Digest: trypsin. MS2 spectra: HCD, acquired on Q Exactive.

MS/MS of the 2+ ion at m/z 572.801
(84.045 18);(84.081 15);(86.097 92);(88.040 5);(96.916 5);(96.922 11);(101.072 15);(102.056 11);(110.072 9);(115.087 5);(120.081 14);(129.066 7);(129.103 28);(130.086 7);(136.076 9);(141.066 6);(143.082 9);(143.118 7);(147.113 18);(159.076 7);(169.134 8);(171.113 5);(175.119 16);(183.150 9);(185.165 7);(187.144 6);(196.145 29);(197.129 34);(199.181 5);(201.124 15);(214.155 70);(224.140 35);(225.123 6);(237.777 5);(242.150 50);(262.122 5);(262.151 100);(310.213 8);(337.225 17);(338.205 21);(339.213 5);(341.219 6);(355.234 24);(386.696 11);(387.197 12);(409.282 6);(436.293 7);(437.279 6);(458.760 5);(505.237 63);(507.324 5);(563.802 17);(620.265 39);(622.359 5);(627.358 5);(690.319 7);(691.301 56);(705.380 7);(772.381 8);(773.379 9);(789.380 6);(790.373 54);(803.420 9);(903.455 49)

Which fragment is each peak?
175.119 [y1], 262.151 [y2], 505.237 [y5], 620.265 [y6], 691.301 [y7], 790.373 [y8], 903.455 [y9], 242.150 [b2], 355.234 [b3], 224.140 [b2-H2O], 225.123 [b2-NH3], 337.225 [b3-H2O], 338.205 [b3-NH3], 436.293 [b4-H2O], 437.279 [b4-NH3], 622.359 [b6-H2O], 101.072 [a1], 214.155 [a2], 563.802 [precursor-H2O^2], 129.066 [AG internal], 143.118 [VA-CO internal], 171.113 [VA internal], 84.045 [imm. Q-NH3], 86.097 [imm. L/I], 88.040 [imm. D]

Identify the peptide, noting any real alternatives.
QLIVAN[Deamidated]AGDSR (confident, 99%)

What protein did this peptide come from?
Protein phosphatase 1G (PPM1G, O15355), residues 340 to 350.

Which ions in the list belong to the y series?
y1, y2, y5, y6, y7, y8 and y9.

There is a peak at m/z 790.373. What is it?
The peak at m/z 790.373 comes from y8, that is, the last 8 residues (VANAGDSR), charge 1+.